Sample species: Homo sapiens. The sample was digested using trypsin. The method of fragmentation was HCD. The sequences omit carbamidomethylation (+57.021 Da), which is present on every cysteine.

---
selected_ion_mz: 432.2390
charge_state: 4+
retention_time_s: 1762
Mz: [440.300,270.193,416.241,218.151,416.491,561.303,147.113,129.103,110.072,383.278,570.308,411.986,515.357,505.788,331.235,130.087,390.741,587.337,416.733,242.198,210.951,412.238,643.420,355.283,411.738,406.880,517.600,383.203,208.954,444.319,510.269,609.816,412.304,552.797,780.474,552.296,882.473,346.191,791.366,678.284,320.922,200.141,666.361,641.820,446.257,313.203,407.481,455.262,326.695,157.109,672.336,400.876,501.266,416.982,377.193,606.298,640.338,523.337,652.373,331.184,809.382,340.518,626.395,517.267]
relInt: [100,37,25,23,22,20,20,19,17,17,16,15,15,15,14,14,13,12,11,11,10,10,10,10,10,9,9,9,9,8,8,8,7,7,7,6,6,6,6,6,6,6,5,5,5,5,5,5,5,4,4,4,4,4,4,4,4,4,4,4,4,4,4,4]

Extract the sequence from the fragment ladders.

The 4+ precursor ion, m/z 432.2390, has neutral mass 1724.927 Da.

y series, C-terminal residue first, counted from water plus a proton (19.018):
y1 147.113: +128.095 = K
y2 218.151: +71.038 = A
y3 331.235: +113.084 = L/I
y4 444.319: +113.084 = L/I
y5 515.357: +71.038 = A
y6 643.420: +128.063 = Q
y7 780.474: +137.054 = H
MH+ minus the last y ion: 945.46 = an open gap

b series read N-terminus first; origin at a proton (1.007):
b2 270.193: +269.186 = a gap consistent with L/I + R
b3 383.278: +113.085 = L/I
b4 440.300: +57.022 = G
b5 587.337: +147.037 = M(+15.99)

Across the two ladders, b 587.337 to the complement of y 780.474: 359.13 = an open gap

Together the steps give <gap 269.186>LGM[Oxidation]<gap 359.13>HQALLAK, with each open stretch written as its mass. L = Leu or Ile.

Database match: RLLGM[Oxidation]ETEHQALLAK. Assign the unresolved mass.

Gap 269.186 -> RL (269.185)
Gap 359.13 -> ETE (359.133)
Its calculated mass is 1724.924 Da, and the precursor gives 1724.927.

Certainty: 99%
Ions assigned: {"440.300": "b4", "270.193": "b2", "416.241": "precursor-CH4SO++++", "218.151": "y2", "416.491": "precursor-CH4SO++++ isotope", "561.303": "y10-H2O++", "147.113": "y1", "129.103": "y1-H2O", "110.072": "Imm-H", "383.278": "b3", "570.308": "y10++", "515.357": "y5", "505.788": "y9++", "331.235": "y3", "130.087": "y1-NH3", "390.741": "y7++", "587.337": "b5", "242.198": "a2", "643.420": "y6", "355.283": "a3", "444.319": "y4", "412.304": "a4", "780.474": "y7", "882.473": "b8-CH4SO", "200.141": "y2-H2O", "641.820": "b11++", "446.257": "y8-H2O++", "455.262": "y8++", "672.336": "y12++", "606.298": "b10++", "640.338": "y12-CH4SO++", "523.337": "b5-CH4SO", "626.395": "y6-NH3"}